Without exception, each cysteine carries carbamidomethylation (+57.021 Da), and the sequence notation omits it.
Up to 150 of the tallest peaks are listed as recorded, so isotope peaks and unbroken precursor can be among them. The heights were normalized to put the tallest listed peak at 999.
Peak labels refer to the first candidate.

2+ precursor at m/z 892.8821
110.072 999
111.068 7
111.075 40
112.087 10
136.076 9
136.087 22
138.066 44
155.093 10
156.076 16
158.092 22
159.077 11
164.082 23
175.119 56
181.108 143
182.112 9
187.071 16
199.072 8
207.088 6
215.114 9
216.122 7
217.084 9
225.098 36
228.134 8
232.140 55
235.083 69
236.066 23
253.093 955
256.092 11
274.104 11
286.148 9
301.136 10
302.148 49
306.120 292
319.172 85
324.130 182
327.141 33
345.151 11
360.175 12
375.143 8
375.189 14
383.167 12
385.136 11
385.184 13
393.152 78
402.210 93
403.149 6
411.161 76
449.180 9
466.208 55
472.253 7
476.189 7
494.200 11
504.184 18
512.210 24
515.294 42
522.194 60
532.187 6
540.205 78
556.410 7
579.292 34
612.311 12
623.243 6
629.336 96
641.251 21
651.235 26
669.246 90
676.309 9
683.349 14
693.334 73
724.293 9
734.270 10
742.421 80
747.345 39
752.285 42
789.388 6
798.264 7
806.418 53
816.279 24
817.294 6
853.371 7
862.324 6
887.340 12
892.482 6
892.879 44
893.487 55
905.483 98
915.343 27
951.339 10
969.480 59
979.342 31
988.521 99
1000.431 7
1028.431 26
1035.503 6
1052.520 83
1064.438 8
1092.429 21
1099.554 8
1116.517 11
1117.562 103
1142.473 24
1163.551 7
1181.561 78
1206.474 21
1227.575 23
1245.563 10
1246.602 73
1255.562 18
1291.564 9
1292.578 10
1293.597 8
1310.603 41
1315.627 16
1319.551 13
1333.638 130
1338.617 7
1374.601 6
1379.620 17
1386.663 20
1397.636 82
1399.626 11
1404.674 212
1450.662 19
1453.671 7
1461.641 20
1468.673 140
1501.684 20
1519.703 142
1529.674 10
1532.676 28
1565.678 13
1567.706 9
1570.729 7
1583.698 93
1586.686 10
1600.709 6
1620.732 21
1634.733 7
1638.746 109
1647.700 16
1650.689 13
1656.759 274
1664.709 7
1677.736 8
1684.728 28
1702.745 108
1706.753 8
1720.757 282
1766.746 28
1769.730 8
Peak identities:
H immonium: 110.072
H immonium iso1: 111.075
R-NH3 immonium: 112.087
Y immonium: 136.076
y_1-NH3: 158.092
internal AS: 159.077
y_1: 175.119
internal DA: 187.071
internal SE-H2O: 199.072
y_2-NH3: 215.114
internal SE: 217.084
a_2: 225.098
internal LN: 228.134
y_2: 232.140
b_2-H2O: 235.083
b_2: 253.093
internal DAS-H2O: 256.092
internal DAS: 274.104
y_3-NH3: 302.148
b_3-H2O: 306.120
y_3: 319.172
b_3: 324.130
a_4: 383.167
b_4-H2O: 393.152
y_4-CH4SO: 402.210
internal DASE: 403.149
b_4: 411.161
y_4-NH3: 449.180
y_4: 466.208
a_5: 512.210
y_5-CH4SO: 515.294
b_5-H2O: 522.194
b_5: 540.205
y_5: 579.292
y_6-CH4SO: 629.336
a_6: 641.251
b_6-H2O: 651.235
b_6: 669.246
y_6-NH3: 676.309
y_6: 693.334
y_7-CH4SO: 742.421
b_7-CH4SO: 752.285
y_7-NH3: 789.388
b_7-H2O: 798.264
y_7: 806.418
b_7: 816.279
precursor++: 892.879
y_8-CH4SO: 905.483
b_8-CH4SO: 915.343
y_8: 969.480
b_8: 979.342
b_9-CH4SO: 1028.431
y_9-CH4SO: 1052.520
a_9: 1064.438
b_9: 1092.429
y_9: 1116.517
b_10-CH4SO: 1142.473
y_10-CH4SO: 1181.561
b_10: 1206.474
y_10: 1245.563
b_11-CH4SO: 1255.562
a_11: 1291.564
a_11 iso1: 1292.578
y_11-CH4SO: 1310.603
b_11: 1319.551
y_11: 1374.601
y_12-CH4SO: 1397.636
y_12: 1461.641
y_13-CH4SO: 1468.673
y_13: 1532.676
y_14-CH4SO: 1583.698
y_14: 1647.700
Best candidate: HDASEEM[+15.9949]YLNIM[+15.9949]SGR (almost certain)
Theoretical neutral mass: 1783.7505 Da
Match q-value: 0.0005

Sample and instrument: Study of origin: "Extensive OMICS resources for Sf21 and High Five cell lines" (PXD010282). Species in the dataset: Spodoptera frugiperda and Trichoplusia ni. Experimental condition: strain: Sf21; material: cells; extract: tryptic peptides, high pH reversed-phase prefractionated; method: MaxQuant Andromeda peak list, HCD FTMS. Protease for the digest: trypsin. The peak lists were processed by MaxQuant, which moves fragments of known charge to their 1+ m/z.